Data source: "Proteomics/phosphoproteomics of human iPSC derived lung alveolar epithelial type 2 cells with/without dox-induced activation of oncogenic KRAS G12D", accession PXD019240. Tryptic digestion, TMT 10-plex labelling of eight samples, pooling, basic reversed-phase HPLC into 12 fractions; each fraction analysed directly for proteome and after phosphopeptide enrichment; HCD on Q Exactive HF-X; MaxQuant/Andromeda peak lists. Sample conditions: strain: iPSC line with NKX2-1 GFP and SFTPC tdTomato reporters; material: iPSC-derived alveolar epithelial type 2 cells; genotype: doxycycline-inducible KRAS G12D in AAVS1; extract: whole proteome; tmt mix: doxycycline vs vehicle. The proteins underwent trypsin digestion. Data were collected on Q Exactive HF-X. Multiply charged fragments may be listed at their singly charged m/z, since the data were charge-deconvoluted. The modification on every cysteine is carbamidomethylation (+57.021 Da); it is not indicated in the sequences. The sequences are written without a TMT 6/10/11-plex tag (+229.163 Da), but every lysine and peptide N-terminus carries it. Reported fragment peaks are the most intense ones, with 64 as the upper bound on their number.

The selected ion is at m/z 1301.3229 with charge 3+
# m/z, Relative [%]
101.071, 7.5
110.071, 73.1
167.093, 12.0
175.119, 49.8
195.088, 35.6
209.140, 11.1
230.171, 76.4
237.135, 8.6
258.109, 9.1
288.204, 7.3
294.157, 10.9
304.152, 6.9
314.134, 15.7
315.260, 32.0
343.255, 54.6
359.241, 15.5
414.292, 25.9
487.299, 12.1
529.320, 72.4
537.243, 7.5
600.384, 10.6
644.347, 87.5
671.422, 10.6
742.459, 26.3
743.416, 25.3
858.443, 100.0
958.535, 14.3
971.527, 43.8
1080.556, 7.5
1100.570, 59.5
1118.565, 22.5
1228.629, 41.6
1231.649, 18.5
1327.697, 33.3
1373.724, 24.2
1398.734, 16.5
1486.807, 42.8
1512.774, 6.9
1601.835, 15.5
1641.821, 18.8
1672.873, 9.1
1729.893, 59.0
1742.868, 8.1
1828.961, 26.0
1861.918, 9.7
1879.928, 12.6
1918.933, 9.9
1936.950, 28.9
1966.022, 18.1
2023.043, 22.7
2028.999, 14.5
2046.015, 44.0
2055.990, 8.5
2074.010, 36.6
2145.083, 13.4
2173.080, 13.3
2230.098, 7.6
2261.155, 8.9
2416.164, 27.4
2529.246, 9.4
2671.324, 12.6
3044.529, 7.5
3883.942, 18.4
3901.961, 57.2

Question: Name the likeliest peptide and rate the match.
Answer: LADDVDLEQVANETHGHVGADLAALCSEAALQAIR
Confidence: 99%

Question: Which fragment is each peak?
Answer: immonium Q at 101.071; immonium H at 110.071; HG-CO internal at 167.093; y_1 at 175.119; HG internal at 195.088; HV-CO internal at 209.140; cleaved tag at 230.171; HV internal at 237.135; EQ internal at 258.109; y_2 at 288.204; GHV internal at 294.157; a_1 at 315.260; b_1 at 343.255; y_3 at 359.241; b_2 at 414.292; y_4 at 487.299; b_3 at 529.320; y_5 at 600.384; b_4 at 644.347; y_6 at 671.422; y_7 at 742.459; b_5 at 743.416; b_6 at 858.443; y_9 at 958.535; b_7 at 971.527; y_21²⁺ at 1080.556; b_8 at 1100.570; y_10 at 1118.565; b_9 at 1228.629; y_11 at 1231.649; b_10 at 1327.697; y_13 at 1373.724; b_11 at 1398.734; y_14 at 1486.807; b_12 at 1512.774; y_15 at 1601.835; b_13 at 1641.821; y_16 at 1672.873; y_17 at 1729.893; b_14 at 1742.868; y_18 at 1828.961; b_15-H2O at 1861.918; b_15 at 1879.928; b_16-H2O at 1918.933; b_16 at 1936.950; y_19 at 1966.022; y_20 at 2023.043; a_17 at 2046.015; b_17-H2O at 2055.990; b_17 at 2074.010; a_18 at 2145.083; b_18 at 2173.080; b_19 at 2230.098; y_22 at 2261.155; b_21 at 2416.164; b_22 at 2529.246; b_24 at 2671.324; y_29 at 3044.529; prec at 3901.961

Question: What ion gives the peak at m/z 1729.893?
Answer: At m/z 1729.893 the ion is y_17, which denotes the last 17 residues (GADLAALCSEAALQAIR), charge 1+.

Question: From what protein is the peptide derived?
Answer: Transitional endoplasmic reticulum ATPase (VCP, P55072), residues 390 to 424.

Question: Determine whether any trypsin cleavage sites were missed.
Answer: No.

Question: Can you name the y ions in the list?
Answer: y1, y2, y3, y4, y5, y6, y7, y9, y10, y11, y13, y14, y15, y16, y17, y18, y19, y20, y21, y22 and y29.